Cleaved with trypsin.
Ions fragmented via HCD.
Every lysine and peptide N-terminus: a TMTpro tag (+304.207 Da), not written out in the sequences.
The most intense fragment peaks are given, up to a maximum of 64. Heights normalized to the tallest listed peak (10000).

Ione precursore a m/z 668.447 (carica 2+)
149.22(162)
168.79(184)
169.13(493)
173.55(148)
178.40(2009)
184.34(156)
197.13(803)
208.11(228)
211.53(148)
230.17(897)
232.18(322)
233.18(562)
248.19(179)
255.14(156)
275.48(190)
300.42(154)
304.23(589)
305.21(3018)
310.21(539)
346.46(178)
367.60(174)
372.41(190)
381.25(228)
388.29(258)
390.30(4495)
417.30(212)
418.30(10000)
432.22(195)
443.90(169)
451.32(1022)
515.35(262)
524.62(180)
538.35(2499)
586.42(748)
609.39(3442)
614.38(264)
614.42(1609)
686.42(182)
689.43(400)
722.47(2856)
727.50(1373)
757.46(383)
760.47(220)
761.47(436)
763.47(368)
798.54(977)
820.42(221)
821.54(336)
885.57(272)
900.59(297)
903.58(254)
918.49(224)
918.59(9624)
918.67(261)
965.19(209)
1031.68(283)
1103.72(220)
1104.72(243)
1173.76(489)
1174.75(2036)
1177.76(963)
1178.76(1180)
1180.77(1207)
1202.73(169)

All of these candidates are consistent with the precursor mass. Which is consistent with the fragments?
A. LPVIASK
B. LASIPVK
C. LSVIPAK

Candidate A. The number of matched b and y ions is 12 for A, 4 for B and 4 for C.

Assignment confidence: near certain
Ion assignments: b1 = 418.30, y6 = 918.59, a1 = 390.30, y3 = 609.39, intact tag = 305.21, y4 = 722.47, y2 = 538.35, b3 = 614.42, b4 = 727.50, y1 = 451.32, b5 = 798.54, internal PV = 197.13, a3 = 586.42, internal PVI = 310.21, internal PV-CO = 169.13, y5 = 821.54, y6-H2O = 900.59, b6 = 885.57, b2 = 515.35, internal PVIA = 381.25